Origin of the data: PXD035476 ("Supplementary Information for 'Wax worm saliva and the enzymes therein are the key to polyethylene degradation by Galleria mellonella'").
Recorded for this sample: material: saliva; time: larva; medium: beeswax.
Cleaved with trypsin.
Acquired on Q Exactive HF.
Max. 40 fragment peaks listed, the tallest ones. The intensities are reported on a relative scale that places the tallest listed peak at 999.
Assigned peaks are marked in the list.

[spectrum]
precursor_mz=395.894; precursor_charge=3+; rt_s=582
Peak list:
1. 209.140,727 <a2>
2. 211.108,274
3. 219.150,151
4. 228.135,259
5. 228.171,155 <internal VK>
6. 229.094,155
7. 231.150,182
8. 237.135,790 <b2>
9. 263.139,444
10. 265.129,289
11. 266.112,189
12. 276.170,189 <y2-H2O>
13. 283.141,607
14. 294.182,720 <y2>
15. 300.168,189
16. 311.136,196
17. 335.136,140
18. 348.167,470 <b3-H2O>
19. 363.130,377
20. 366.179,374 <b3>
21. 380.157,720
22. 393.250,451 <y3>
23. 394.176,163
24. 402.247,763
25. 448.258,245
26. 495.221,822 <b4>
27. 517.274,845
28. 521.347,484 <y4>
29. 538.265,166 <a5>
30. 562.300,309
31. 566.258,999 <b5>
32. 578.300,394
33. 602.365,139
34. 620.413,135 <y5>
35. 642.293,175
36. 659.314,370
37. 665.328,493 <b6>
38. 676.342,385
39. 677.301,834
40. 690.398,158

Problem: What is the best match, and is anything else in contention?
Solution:
* HVEEAVKVFK 99%

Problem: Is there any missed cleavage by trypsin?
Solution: The sequence shows 1: after K7.

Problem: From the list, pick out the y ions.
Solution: y2, y3, y4 and y5.

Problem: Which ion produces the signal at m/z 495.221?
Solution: That peak, m/z 495.221, is b4: the first 4 residues (HVEE), charge 1+.